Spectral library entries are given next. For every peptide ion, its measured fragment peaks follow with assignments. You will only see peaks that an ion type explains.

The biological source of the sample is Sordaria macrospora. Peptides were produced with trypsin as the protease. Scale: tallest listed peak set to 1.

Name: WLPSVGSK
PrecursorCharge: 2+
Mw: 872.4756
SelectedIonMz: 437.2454
ions:
  70.066: 1.00  # Imm-P
  86.097: 0.70  # Imm-L/I
  129.102: 0.17  # y1-H2O
  130.086: 0.12  # y1-NH3
  147.113: 0.19  # y1
  159.091: 0.18  # Imm-W
  272.175: 0.83  # a2
  287.662: 0.18  # y6++
  291.165: 0.14  # y3
  390.233: 0.12  # y4
  477.267: 0.16  # y5
  574.320: 0.89  # y6
Reliability: very strong